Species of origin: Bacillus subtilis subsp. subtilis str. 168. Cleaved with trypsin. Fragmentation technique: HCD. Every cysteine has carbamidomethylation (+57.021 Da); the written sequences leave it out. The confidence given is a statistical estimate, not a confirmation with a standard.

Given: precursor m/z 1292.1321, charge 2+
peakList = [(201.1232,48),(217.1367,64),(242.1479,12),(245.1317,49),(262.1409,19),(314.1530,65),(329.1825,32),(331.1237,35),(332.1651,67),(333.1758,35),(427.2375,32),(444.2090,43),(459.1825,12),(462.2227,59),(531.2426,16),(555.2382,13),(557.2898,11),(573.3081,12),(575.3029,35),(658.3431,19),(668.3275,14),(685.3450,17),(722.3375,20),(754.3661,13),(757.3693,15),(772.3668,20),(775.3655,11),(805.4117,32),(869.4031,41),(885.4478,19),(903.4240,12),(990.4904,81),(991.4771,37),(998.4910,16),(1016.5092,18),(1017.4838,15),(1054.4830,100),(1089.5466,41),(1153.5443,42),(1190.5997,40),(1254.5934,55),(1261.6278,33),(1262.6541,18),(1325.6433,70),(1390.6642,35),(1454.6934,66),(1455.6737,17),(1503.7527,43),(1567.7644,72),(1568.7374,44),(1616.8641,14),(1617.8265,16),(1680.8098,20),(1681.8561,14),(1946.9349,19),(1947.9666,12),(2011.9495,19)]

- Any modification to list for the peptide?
  Yes. Modification(s): oxidation on M18.

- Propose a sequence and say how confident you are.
  MISLQSDQLLEATVGQFM[Oxidation]IEADK
Certainty: fairly high
Runners-up: none

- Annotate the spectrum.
  m/z 262.1409: y(2)
m/z 333.1758: y(3)
m/z 462.2227: y(4)
m/z 575.3029: y(5)
m/z 722.3375: y(6)
m/z 869.4031: y(7)
m/z 1054.4830: y(9)
m/z 1153.5443: y(10)
m/z 1254.5934: y(11)
m/z 1325.6433: y(12)
m/z 1454.6934: y(13)
m/z 1567.7644: y(14)
m/z 245.1317: b(2)
m/z 332.1651: b(3)
m/z 573.3081: b(5)
m/z 775.3655: b(7)
m/z 903.4240: b(8)
m/z 1016.5092: b(9)
m/z 444.2090: y(4)-H2O
m/z 557.2898: y(5)-H2O
m/z 658.3431: y(6)-CH4SO
m/z 805.4117: y(7)-CH4SO
m/z 990.4904: y(9)-CH4SO
m/z 1190.5997: y(11)-CH4SO
m/z 314.1530: b(3)-H2O
m/z 427.2375: b(4)-H2O
m/z 757.3693: b(7)-H2O
m/z 998.4910: b(9)-H2O
m/z 217.1367: a(2)
m/z 201.1232: internal IS
m/z 242.1479: internal LQ
m/z 329.1825: internal SLQ
m/z 331.1237: internal QSD
m/z 459.1825: internal QSDQ

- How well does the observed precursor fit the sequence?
  Against the calculated m/z of 1292.1377, the error is -4.3 ppm.

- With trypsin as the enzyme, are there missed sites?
  Zero missed sites.

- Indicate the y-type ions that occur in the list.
  y2, y3, y4, y5, y6, y7, y9, y10, y11, y12, y13 and y14.

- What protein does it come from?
  Cyclic di-AMP receptor B (darB, O31698), residues 1 to 23.